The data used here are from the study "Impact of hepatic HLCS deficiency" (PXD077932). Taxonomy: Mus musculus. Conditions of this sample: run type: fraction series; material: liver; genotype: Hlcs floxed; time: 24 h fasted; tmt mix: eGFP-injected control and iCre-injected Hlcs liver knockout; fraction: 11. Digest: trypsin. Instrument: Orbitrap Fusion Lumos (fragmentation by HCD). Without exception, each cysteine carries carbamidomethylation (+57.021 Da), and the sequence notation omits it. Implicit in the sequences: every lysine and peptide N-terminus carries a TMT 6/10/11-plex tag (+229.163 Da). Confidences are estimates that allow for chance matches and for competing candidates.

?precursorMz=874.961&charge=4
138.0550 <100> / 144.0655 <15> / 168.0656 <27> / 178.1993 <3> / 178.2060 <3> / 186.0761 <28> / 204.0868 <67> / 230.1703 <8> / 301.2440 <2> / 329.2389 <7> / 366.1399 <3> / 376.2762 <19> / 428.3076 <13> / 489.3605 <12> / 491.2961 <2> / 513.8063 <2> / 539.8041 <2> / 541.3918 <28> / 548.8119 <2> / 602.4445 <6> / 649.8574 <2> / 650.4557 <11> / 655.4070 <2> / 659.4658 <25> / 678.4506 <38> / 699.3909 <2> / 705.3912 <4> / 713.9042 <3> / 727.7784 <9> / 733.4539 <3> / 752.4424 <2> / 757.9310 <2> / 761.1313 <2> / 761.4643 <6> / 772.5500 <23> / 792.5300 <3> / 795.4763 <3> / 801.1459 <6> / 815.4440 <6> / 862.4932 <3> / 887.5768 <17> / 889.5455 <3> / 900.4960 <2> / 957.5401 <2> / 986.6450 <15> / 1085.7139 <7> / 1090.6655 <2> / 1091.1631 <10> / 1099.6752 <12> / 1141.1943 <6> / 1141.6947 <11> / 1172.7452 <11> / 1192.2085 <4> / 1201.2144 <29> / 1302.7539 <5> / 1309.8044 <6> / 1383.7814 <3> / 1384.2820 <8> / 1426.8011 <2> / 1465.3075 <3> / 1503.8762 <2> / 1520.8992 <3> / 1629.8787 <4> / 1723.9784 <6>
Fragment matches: 376.2762 y1, 489.3605 y2, 602.4445 y3, 659.4658 y4, 772.5500 y5, 887.5768 y6, 986.6450 y7, 1085.7139 y8, 1172.7452 y9, 1309.8044 y10, 655.4070 y10^2, 1520.8992 y12, 329.2389 b1, 428.3076 b2, 541.3918 b3, 678.4506 b4, 889.5455 b6, 513.8063 b7^2, 1426.8011 b11, 713.9042 b11^2, 1503.8762 y12-17, 752.4424 y12-17^2, 548.8119 b8-17^2, 705.3912 b11-17^2, 301.2440 a1, 650.4557 a4, 138.0550 HexNAc fragment, 144.0655 HexNAc fragment, 168.0656 HexNAc-2H2O, 186.0761 HexNAc-H2O, 204.0868 HexNAc, 366.1399 HexHexNAc, 733.4539 Y0^3, 801.1459 Y1^3, 1099.6752 Y0^2, 1201.2144 Y1^2, 1302.7539 Y2^2, 1383.7814 Y3^2, 230.1703 tag ion, 1384.2820 Y3^2 iso1
Proposed peptide: VVLHPN[Glycan:HexNAc4Hex3]HSVVDIGLIK
Assignment confidence: 0.90
Formula: C146[13C]8H256N28[15N]2O60 | Theoretical neutral mass: 3495.8112 Da | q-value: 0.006 | Protein: Haptoglobin (Hp, Q61646) | Position in protein: 177-192 | Organism: Mus musculus | Observed mass: 3495.815 Da | Order not fixed by the main ion series: P5-N6